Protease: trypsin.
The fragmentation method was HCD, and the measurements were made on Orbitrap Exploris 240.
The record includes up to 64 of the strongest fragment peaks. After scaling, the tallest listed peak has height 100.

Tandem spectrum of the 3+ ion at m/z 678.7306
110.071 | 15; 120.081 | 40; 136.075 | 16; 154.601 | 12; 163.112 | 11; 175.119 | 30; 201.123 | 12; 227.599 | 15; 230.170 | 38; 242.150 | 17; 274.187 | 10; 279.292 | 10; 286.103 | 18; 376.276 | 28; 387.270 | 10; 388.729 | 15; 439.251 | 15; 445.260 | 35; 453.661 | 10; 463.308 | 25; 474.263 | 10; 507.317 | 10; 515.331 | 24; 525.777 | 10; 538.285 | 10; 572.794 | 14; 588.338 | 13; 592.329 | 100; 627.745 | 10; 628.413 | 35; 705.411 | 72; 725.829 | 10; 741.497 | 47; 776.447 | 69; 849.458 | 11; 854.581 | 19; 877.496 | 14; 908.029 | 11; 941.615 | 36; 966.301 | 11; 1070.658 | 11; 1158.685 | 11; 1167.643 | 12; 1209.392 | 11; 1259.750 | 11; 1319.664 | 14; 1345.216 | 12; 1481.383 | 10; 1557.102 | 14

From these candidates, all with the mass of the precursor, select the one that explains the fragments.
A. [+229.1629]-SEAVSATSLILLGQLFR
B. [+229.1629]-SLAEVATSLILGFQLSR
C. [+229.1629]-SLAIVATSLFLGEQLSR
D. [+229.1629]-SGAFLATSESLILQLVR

The answer is D.

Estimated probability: 99%
Identified fragments: 175.119 = y1+; 274.187 = y2+; 387.270 = y3+; 515.331 = y4+; 628.413 = y5+; 741.497 = y6+; 854.581 = y7+; 941.615 = y8+; 1070.658 = y9+; 445.260 = b3+; 592.329 = b4+; 705.411 = b5+; 776.447 = b6+; 877.496 = b7+; 201.123 = int. SL; 242.150 = int. LQ; 120.081 = imm(F); 230.170 = intact tag